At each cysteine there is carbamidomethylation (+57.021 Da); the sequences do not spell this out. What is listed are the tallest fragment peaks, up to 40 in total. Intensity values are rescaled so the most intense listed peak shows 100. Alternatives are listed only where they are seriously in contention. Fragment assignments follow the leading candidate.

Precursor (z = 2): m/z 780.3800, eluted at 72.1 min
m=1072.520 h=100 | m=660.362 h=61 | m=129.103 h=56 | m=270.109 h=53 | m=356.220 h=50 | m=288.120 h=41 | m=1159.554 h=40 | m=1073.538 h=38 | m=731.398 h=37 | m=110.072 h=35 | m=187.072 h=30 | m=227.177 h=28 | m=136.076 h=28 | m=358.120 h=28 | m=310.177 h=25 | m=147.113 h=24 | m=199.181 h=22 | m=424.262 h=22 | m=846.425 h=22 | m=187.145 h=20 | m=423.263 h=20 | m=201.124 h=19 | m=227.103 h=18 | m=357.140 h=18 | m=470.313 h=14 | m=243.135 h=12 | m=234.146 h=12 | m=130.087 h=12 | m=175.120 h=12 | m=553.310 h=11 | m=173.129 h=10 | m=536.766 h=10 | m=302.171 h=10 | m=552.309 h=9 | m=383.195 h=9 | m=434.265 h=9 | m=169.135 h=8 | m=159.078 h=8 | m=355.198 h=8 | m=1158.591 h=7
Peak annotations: y1-H2O at 129.103, y1-NH3 at 130.087, y1 at 147.113, a2 at 159.078, int IS-CO at 173.129, b2 at 187.072, int IS at 201.124, int PE at 227.103, y2 at 234.146, b3-H2O at 270.109, b3 at 288.120, int TIS at 302.171, b4-H2O at 383.195, y4 at 434.265, y10++ at 536.766, y6 at 660.362, y7 at 731.398, y8 at 846.425, y10 at 1072.520, y11 at 1159.554
Assignment: GETISPEDAPESISK
Confidence in the match: very high
Modifications: none; Chemical formula: C65H106N16O28; Theoretical neutral mass: 1558.7362 Da; Matched intensity: 58%; Cleavages seen: 10 of 14; From protein: Cleavage stimulation factor subunit 2 (CSTF2, P33240); Species: Homo sapiens; Measured neutral mass: 1558.745 Da

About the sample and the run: Origin (species): Homo sapiens. Recorded for this sample: material: colon mucosa biopsy (sigmoid); clinical group: ulcerative colitis (non-inflamed tissue); method: nanoLC C18, Q Exactive Plus, positive DDA, label-free. Fragmented by HCD.